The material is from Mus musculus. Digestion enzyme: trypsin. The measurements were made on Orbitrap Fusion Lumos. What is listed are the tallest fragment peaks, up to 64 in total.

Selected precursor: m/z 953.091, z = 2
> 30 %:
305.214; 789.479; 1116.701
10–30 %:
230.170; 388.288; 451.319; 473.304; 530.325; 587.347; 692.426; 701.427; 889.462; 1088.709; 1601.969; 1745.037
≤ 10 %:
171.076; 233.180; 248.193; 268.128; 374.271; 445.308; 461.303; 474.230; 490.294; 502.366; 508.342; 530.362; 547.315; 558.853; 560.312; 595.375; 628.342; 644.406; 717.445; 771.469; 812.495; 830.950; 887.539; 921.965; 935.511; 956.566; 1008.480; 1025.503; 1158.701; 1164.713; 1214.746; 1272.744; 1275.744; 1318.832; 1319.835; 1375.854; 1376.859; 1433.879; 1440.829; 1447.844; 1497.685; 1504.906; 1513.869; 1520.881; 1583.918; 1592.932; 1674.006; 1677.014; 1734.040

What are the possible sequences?
(tmtpro)-PAGGPK(tmtpro)PPSGK(tmtpro)
Reliability: confident, 99%

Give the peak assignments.
789.479: y5, 1116.701: b6, 305.214: tag ion, 473.304: b2, 587.347: b4, 692.426: y4, 1088.709: a6, 451.319: y1, 530.325: b3, 508.342: y2, 644.406: internal GGPK(tmtpro), 595.375: y3, 445.308: a2, 374.271: a1, 502.366: internal PK(tmtpro)-CO, 558.853: b6++, 771.469: y5-H2O, 530.362: internal PK(tmtpro), 1318.832: y7, 1375.854: y8

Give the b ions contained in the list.
b2, b3, b4 and b6.

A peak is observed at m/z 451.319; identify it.
m/z 451.319 is labelled y1, which refers to the last residue (K), charge 1+.